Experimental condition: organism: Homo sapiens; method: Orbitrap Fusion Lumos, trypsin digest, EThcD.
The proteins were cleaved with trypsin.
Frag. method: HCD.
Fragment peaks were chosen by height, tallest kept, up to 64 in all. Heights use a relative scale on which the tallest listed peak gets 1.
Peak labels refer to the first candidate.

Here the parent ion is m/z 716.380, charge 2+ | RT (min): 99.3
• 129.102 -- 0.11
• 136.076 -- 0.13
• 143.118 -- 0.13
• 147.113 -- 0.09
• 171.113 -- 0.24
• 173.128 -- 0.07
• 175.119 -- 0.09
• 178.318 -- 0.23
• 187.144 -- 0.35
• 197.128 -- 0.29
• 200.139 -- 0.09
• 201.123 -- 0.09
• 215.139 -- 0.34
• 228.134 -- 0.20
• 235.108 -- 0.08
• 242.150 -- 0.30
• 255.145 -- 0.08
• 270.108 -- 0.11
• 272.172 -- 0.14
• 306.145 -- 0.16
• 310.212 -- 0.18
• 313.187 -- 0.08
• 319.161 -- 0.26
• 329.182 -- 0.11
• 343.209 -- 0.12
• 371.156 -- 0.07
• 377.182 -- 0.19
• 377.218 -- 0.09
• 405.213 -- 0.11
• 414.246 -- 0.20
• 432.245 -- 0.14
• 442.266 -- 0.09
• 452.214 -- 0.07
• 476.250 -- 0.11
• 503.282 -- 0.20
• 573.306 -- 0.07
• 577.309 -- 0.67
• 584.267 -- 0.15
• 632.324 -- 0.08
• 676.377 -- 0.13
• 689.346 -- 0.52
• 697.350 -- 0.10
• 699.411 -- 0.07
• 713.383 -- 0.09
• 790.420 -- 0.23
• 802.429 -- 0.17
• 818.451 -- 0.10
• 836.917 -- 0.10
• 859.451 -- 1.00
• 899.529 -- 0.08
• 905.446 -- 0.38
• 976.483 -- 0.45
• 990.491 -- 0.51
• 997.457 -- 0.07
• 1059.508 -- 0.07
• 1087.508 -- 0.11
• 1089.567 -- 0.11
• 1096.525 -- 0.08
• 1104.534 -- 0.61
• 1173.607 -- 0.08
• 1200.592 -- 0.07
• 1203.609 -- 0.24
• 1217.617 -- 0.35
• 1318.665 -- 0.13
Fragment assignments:
147.113: y1
319.161: y3
432.245: y4
503.282: y5
632.324: y6
689.346: y7
802.429: y8
859.451: y9
990.491: y10
1104.534: y11
1217.617: y12
1318.665: y13
215.139: b2
442.266: b4
573.306: b5
129.102: y1-H2O
1087.508: y11-NH3
1200.592: y12-NH3
197.128: b2-H2O
310.212: b3-H2O
187.144: a2
200.139: internal-LN-CO
228.134: internal-LN
329.182: internal-TLN
Top candidate: ITLNMGLGEAIGDK
P(correct): 99%
Mods: none
Monoisotopic mass: 1430.7439 Da
Explained intensity: 50%
Bonds covered: 12 of 13
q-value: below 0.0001
Observed mass: 1430.745 Da
Probably mixed in: VAAYAPGDTVNLADNVYAAPR (3+, m/z 716.70): b2 171.113, y1 175.119, b3 242.150, y2 272.172, y3 343.209, b4 405.213, y4 414.246, b5 476.250, y5 577.309, y6 676.377, y7 790.420, y8 905.446, y9 976.483, b11 1059.508, y10 1089.567, y11 1203.609